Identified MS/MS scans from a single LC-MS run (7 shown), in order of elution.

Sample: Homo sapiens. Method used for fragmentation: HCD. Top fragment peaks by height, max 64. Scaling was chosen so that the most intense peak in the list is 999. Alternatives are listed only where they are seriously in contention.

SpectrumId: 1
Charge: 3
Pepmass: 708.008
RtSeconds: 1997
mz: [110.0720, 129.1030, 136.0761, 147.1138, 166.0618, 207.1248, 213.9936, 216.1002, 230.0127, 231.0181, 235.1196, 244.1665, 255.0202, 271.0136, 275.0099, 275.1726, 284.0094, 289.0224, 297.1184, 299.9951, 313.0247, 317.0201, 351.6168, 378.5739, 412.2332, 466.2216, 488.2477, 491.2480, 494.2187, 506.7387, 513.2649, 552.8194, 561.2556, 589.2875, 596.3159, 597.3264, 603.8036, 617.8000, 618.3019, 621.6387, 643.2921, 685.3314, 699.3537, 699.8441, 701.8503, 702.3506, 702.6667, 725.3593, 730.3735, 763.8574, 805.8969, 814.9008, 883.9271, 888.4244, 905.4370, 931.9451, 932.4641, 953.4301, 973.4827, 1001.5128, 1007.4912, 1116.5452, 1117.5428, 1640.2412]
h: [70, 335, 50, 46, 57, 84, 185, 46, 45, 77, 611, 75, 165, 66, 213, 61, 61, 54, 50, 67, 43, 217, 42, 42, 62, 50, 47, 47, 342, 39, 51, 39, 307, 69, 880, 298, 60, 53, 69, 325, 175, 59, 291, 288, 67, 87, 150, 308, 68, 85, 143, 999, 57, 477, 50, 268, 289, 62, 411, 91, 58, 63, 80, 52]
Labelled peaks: 814.90 (y15 2+) | 596.32 (y6) | 235.12 (int PH) | 888.42 (y8) | 494.22 (b5) | 129.10 (y1-H2O) | 621.64 (y17 3+) | 725.36 (y7) | 561.26 (b11 2+) | 931.95 (y17 2+) | 805.90 (y15-H2O 2+) | 1001.51 (y9) | 702.35 (y13 2+ isotope) | 763.86 (b14 2+) | 207.12 (int PH-CO) | 1117.54 (y10 isotope) | 110.07 (Imm-H) | 618.30 (b12 2+ isotope) | 701.85 (y13 2+) | 1116.55 (y10) | 412.23 (y4) | 275.17 (y3) | 617.80 (b12 2+) | 513.26 (int PETGK) | 136.08 (Imm-Y) | 466.22 (a5) | 147.11 (y1)
Best hit: AGMPHPETGKDLYEPSHGAK, 0.99
Mods: none
Bonds covered: 11 of 19

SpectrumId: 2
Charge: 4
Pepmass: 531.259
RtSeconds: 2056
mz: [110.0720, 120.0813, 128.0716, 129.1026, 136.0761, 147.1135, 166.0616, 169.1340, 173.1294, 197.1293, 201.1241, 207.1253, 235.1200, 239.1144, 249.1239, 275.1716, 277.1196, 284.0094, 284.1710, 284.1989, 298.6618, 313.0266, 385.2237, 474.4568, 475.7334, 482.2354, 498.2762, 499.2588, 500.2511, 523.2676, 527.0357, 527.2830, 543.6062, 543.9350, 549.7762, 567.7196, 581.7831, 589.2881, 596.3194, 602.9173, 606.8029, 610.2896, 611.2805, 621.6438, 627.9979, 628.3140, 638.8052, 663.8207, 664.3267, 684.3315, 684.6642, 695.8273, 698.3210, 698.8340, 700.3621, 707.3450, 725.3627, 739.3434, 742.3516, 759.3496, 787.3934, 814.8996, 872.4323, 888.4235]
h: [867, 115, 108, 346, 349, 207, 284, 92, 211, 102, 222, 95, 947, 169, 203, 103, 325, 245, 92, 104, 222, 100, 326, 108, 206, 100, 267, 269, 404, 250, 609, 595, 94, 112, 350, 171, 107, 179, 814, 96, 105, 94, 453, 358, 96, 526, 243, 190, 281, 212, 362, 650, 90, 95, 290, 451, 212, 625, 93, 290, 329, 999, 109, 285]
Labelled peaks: 814.90 (y15 2+) | 110.07 (Imm-H) | 596.32 (y6) | 707.35 (y7-H2O) | 684.66 (y19 3+ isotope) | 621.64 (y17 3+) | 136.08 (Imm-Y) | 129.10 (y1-H2O) | 888.42 (y8) | 499.26 (y5) | 298.66 (y6 2+) | 201.12 (y2-NH3) | 684.33 (y19 3+) | 725.36 (y7) | 147.11 (y1) | 589.29 (y16 3+) | 275.17 (y3) | 482.24 (y5-NH3) | 543.61 (y15 3+)
Best hit: AGMPHPETGKDLYEPSHGAK, 0.99
Mods: none
Bonds covered: 10 of 19

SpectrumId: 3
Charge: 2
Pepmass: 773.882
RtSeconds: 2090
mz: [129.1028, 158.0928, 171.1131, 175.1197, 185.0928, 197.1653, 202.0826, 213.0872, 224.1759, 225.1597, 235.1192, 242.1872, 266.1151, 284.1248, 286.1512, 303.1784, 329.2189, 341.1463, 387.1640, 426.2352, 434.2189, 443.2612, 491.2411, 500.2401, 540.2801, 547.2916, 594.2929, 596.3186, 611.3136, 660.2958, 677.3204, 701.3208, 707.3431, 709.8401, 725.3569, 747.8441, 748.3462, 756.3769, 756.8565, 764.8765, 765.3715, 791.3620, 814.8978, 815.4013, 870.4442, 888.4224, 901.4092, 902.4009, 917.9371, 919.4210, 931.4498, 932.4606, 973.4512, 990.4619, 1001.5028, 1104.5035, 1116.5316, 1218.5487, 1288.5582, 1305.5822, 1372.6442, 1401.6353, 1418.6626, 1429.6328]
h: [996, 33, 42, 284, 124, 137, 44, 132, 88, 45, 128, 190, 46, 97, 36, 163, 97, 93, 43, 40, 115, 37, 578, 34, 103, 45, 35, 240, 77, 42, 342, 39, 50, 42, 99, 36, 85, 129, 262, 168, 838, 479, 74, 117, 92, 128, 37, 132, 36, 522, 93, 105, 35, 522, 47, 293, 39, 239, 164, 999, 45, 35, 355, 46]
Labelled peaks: 1305.58 (y11) | 765.37 (prec-NH3 2+) | 491.24 (y4) | 919.42 (y7) | 990.46 (y8) | 791.36 (y6) | 1418.66 (y12) | 677.32 (y5) | 1104.50 (y9) | 175.12 (y1) | 1218.55 (y10) | 242.19 (b2) | 764.88 (prec-H2O 2+) | 1288.56 (y11-NH3) | 303.18 (y2) | 902.40 (y7-NH3) | 434.22 (y3) | 540.28 (b5-NH3) | 329.22 (b3) | 870.44 (b8) | 224.18 (b2-H2O) | 611.31 (b6-NH3) | 225.16 (b2-NH3) | 1372.64 (b12) | 202.08 (int SN) | 387.16 (int SNNA) | 660.30 (y5-NH3) | 709.84 (y12 2+) | 426.24 (b4-NH3) | 701.32 (y12-NH3 2+) | 443.26 (b4) | 286.15 (y2-NH3) | 1401.64 (y12-NH3) | 158.09 (y1-NH3)
Best hit: KLSNNAQNWGMQR, 0.99
Mods: none
Bonds covered: 12 of 12

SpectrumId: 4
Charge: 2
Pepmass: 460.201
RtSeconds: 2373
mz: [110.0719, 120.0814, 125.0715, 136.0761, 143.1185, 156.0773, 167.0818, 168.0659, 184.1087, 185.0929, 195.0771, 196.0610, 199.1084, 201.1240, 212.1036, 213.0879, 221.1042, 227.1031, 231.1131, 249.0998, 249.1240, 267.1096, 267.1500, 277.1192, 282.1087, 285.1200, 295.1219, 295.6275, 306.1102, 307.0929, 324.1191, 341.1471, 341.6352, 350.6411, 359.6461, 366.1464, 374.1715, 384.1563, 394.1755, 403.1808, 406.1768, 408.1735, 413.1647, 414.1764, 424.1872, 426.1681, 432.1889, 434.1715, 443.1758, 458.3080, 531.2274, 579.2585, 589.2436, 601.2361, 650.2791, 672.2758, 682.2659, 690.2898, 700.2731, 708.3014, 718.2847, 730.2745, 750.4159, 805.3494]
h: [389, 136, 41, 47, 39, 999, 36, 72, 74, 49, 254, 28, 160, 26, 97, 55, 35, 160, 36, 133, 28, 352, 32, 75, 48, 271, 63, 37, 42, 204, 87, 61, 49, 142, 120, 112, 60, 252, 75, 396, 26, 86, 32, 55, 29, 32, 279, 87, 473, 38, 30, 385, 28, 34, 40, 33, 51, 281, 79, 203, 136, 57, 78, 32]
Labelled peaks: 156.08 (y1) | 403.18 (y6 2+) | 110.07 (Imm-H) | 579.26 (y4) | 267.11 (y2-H2O) | 690.29 (y5-H2O) | 432.19 (y3) | 285.12 (y2) | 195.08 (b2-NH3) | 708.30 (y5) | 199.11 (int PE-CO) | 227.10 (int PE) | 120.08 (Imm-F) | 212.10 (b2) | 324.12 (b3-NH3) | 394.18 (y6-H2O 2+) | 277.12 (int EF) | 184.11 (a2) | 341.15 (b3) | 374.17 (int PEF) | 414.18 (y3-H2O) | 805.35 (y6) | 424.19 (int EFF) | 249.12 (int EF-CO) | 406.18 (int EFF-H2O)
Best hit: NPEFFEH, 0.99
Mods: none
Bonds covered: 6 of 6

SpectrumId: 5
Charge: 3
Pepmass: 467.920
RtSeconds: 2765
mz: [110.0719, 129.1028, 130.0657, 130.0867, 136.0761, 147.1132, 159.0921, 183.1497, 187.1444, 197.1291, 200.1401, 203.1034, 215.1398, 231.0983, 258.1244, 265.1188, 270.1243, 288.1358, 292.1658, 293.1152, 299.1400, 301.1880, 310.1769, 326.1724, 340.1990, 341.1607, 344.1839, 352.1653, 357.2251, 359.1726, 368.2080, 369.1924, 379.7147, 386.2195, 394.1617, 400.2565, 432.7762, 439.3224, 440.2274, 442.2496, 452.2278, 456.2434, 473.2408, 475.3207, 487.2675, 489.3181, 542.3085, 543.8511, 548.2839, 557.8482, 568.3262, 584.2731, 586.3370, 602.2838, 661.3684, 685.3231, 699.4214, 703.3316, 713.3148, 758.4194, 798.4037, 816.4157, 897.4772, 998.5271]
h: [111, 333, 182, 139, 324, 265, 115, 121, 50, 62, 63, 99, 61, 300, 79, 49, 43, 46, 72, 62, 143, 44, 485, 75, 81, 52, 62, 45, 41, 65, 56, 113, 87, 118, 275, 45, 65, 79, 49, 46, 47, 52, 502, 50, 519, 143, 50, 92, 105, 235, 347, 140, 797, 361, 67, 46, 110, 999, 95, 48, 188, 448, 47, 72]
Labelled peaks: 703.33 (y5) | 586.34 (b5) | 487.27 (b4) | 473.24 (y3) | 310.18 (y2) | 816.42 (y6) | 602.28 (y4) | 568.33 (b5-H2O) | 129.10 (y1-H2O) | 136.08 (Imm-Y) | 231.10 (int TE) | 394.16 (int TEY) | 147.11 (y1) | 798.40 (y6-H2O) | 584.27 (y4-H2O) | 130.09 (y1-NH3) | 386.22 (b3) | 159.09 (Imm-W) | 369.19 (b3-NH3) | 699.42 (b6) | 203.10 (int TE-CO) | 258.12 (int AW) | 326.17 (int LTE-H2O) | 292.17 (y2-H2O) | 998.53 (y8-H2O) | 359.17 (int AWT) | 200.14 (b2) | 293.12 (int EY) | 344.18 (int LTE) | 197.13 (int LT-H2O) | 215.14 (int LT) | 368.21 (b3-H2O) | 341.16 (int AWT-H2O) | 187.14 (int LT-CO) | 265.12 (int EY-CO) | 897.48 (y7-H2O) | 288.14 (int WT) | 685.32 (y5-H2O) | 352.17 (y5 2+) | 270.12 (int WT-H2O)
Best hit: KAWTVLTEYYK, 0.99
Mods: none
Bonds covered: 9 of 10

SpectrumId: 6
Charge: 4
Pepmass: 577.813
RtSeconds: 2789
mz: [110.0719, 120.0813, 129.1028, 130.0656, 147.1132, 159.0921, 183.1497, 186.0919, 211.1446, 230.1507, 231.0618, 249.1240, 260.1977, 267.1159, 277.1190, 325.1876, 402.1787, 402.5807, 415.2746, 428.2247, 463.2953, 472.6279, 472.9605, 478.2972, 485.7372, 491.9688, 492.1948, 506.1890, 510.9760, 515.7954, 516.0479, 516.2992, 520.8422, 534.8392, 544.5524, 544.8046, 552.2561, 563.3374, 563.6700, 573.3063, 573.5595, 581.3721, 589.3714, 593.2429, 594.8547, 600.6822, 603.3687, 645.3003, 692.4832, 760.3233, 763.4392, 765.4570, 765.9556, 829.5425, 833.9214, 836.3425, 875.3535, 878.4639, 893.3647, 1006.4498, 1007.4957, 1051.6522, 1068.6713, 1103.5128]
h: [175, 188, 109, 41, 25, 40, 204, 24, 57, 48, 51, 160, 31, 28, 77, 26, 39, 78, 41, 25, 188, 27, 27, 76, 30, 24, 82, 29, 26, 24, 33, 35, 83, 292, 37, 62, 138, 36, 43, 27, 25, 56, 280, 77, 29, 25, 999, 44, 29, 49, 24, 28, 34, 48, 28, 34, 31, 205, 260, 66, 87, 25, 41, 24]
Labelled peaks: 603.37 (b10 2+) | 534.84 (b9 2+) | 893.36 (y8) | 183.15 (int PL-CO) | 110.07 (Imm-H) | 552.26 (y10 2+) | 492.19 (y4) | 402.58 (b10 3+) | 593.24 (y5) | 478.30 (b8 2+) | 1006.45 (y9) | 211.14 (int PL) | 231.06 (y2-H2O) | 230.15 (int TK) | 1068.67 (b9) | 159.09 (Imm-W) | 402.18 (int GGWT) | 765.96 (b14 2+ isotope) | 836.34 (y7) | 875.35 (y8-H2O) | 594.85 (b10-NH3 2+) | 765.46 (b14 2+) | 573.31 (prec-H2O 4+) | 472.96 (b12 3+ isotope) | 472.63 (b12 3+) | 325.19 (int PLGG) | 573.56 (prec-NH3 4+) | 1051.65 (b9-NH3) | 1103.51 (y10)
Best hit: GYRRPVLLLHPLGGWTKDDD, 0.90
Mods: none
Bonds covered: 9 of 19

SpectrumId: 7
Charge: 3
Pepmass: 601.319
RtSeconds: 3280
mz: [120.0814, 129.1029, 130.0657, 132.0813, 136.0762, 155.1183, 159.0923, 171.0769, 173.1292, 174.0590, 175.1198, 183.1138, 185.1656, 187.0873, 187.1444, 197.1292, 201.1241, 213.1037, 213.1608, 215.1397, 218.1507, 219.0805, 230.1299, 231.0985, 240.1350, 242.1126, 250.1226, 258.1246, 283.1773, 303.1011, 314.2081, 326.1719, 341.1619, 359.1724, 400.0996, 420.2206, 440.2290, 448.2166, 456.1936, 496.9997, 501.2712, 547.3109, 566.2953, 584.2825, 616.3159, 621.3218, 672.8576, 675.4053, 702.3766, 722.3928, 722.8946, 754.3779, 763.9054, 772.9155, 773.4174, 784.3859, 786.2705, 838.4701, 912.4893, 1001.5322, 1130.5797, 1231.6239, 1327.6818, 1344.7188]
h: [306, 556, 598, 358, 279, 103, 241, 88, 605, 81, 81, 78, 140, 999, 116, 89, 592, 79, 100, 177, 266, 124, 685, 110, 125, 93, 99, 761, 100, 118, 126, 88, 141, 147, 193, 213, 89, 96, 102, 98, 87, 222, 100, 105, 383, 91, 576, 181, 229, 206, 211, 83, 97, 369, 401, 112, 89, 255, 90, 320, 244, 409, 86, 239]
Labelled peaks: 258.12 (b2) | 230.13 (a2) | 201.12 (y2-NH3) | 672.86 (y11 2+) | 1231.62 (y10) | 773.42 (y13 2+ isotope) | 616.32 (y10 2+) | 772.92 (y13 2+) | 1001.53 (y8) | 136.08 (Imm-Y) | 218.15 (y2) | 838.47 (y7) | 1130.58 (y9) | 159.09 (Imm-W) | 1344.72 (y11) | 547.31 (y5) | 722.89 (y12 2+ isotope) | 722.39 (y12 2+) | 675.41 (y6) | 215.14 (int LT) | 359.17 (b3) | 341.16 (b3-H2O) | 185.17 (int VL-CO) | 314.21 (int TVL) | 187.14 (int LT-CO) | 784.39 (b13-NH3 2+) | 231.10 (int TE) | 213.16 (int VL) | 763.91 (y13-H2O 2+) | 440.23 (b4-H2O) | 197.13 (int LT-H2O) | 501.27 (y8 2+) | 1327.68 (y11-NH3)
Best hit: AWTVLTEYYKSLEKA, 0.99
Mods: none
Bonds covered: 10 of 14